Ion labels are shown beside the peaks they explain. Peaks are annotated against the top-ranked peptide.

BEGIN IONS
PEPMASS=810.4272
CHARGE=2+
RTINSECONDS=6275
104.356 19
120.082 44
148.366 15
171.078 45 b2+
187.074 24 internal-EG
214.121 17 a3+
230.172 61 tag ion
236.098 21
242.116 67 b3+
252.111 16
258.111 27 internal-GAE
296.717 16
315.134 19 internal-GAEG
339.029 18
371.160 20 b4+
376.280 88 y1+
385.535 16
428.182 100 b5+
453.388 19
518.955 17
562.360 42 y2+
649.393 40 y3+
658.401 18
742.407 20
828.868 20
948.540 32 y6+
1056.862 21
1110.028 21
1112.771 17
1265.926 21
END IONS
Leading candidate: (+42.01)-AGAEGLMAEVSWK(+229.16)
Reliability: 99%
Runners-up: none
Modifications: acetylation on the N-terminus and a TMT 6/10/11-plex tag on K13
Chemical formula: C69[13C]4H115N16[15N]O22S
Calculated monoisotopic mass: 1618.8228 Da
Protein: Phosphorylase b kinase regulatory subunit (Phkb, A0AAQ4VMQ4)
Protein positions: 2-14
Measured neutral mass: 1618.840 Da
Residues the ladder does not order: A1-G2, L6-M7, A8-V10

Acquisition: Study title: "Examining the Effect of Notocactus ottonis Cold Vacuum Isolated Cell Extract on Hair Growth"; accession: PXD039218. Conditions of this sample: organism: Mus musculus; material: skin; treatment: vehicle (propylene glycol, ethanol, water); time: 1 week; fraction: 4. enzyme=trypsin. MS2 spectra: HCD, acquired on Q Exactive.